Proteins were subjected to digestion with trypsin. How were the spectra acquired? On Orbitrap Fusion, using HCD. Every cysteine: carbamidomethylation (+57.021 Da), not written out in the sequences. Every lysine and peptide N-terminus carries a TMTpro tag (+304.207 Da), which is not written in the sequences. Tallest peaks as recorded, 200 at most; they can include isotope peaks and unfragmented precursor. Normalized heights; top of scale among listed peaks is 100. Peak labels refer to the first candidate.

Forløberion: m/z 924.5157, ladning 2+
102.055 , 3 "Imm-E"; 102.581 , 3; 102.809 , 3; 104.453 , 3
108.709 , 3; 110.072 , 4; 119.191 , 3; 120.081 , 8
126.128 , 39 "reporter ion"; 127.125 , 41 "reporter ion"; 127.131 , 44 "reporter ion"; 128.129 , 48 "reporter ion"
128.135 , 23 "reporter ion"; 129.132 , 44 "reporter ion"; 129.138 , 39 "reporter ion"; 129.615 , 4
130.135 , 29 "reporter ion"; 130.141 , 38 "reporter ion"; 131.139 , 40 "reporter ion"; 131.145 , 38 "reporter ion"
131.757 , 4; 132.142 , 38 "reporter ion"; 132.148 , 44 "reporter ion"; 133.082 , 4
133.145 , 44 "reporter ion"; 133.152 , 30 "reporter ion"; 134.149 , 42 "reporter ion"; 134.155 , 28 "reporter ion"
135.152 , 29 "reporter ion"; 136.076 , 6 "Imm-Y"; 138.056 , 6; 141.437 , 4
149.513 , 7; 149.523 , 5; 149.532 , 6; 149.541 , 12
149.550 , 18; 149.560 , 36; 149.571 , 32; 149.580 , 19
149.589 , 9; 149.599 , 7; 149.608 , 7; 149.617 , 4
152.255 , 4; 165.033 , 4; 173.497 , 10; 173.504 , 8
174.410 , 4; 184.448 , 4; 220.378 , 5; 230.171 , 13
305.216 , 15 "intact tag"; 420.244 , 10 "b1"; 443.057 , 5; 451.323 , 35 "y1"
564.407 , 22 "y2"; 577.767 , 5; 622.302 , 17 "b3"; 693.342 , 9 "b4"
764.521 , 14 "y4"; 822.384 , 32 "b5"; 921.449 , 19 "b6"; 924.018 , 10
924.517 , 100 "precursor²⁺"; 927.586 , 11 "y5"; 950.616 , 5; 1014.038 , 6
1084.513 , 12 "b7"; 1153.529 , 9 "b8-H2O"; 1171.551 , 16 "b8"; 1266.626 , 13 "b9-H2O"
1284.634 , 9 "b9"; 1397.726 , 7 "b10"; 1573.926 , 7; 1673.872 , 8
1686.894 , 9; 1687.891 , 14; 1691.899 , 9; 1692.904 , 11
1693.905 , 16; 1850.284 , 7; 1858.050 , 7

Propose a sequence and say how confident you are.
* DSDAEVYSIIK, probability 99%

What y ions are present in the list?
y1, y2, y4 and y5.

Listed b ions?
b1, b3, b4, b5, b6, b7, b8, b9 and b10.